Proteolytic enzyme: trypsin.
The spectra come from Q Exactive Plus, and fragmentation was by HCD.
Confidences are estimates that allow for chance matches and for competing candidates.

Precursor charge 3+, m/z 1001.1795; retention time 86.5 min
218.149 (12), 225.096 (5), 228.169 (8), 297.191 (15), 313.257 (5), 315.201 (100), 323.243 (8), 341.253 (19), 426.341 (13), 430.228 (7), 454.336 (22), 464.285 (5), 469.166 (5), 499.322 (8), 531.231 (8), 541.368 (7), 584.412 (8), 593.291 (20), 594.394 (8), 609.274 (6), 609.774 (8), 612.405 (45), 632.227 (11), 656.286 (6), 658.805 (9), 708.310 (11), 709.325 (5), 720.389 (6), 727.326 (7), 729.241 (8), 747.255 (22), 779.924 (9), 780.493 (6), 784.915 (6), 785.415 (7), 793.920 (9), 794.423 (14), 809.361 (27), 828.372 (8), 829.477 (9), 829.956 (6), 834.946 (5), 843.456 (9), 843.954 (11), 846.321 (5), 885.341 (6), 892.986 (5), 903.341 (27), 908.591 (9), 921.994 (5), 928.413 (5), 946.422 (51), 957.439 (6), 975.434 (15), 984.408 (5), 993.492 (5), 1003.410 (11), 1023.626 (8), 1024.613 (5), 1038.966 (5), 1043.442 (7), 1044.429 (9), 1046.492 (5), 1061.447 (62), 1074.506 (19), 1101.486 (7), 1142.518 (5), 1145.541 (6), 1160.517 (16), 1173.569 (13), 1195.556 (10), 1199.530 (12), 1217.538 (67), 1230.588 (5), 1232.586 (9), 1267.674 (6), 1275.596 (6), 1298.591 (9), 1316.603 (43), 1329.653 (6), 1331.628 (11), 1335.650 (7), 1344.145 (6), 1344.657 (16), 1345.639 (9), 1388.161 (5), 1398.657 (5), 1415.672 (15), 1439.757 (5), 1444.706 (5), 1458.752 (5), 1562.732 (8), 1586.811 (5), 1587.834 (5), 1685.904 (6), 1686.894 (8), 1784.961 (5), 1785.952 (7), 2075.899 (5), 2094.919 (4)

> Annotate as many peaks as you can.
218.15 (y2), 228.17 (b2), 297.19 (y3-H2O), 313.26 (a3), 315.20 (y3), 323.24 (b3-H2O), 341.25 (b3), 426.34 (a4), 430.23 (y4), 454.34 (b4), 469.17 (int(N(+0.98)HTD)), 531.23 (y9++), 541.37 (b5), 584.41 (a6), 593.29 (y5), 594.39 (b6-H2O), 609.27 (y11++), 609.77 (y11++ iso1), 612.41 (b6), 656.29 (int(PAKN(+0.98)ED)), 658.81 (y12++), 708.31 (y6), 720.39 (b14++), 780.49 (b8), 784.92 (b15-H2O++), 785.42 (b15-NH3++), 793.92 (b15++), 794.42 (b15++ iso1), 809.36 (y7), 834.95 (b16-NH3++), 843.46 (b16++), 843.95 (b16++ iso1), 892.99 (b17++), 908.59 (b9), 928.41 (y8-H2O), 946.42 (y8), 1043.44 (y9-H2O), 1044.43 (y9-NH3), 1061.45 (y9), 1160.52 (y10), 1195.56 (y22++), 1199.53 (y11-H2O), 1217.54 (y11), 1267.67 (b12), 1298.59 (y12-H2O), 1316.60 (y12), 1335.65 (b25-NH3++), 1344.15 (b25++), 1344.66 (b25++ iso1), 1398.66 (y13-NH3), 1415.67 (y13), 1439.76 (b14), 1562.73 (y14), 1685.90 (b16), 1686.89 (b16 iso1), 1784.96 (b17), 1785.95 (b17 iso1), 2075.90 (y19-H2O)

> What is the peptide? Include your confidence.
#1 KVIISAPAKN(+0.98)EDATFVVGVN(+0.98)HTDYDPAK (prob. 95%)

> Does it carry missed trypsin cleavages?
missed=2; after K1 and K9.

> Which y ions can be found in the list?
y2, y3, y4, y5, y6, y7, y8, y9, y10, y11, y12, y13, y14 and y22.

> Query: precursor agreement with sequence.
The computed m/z is 1001.1766; the error is therefore +2.9 ppm.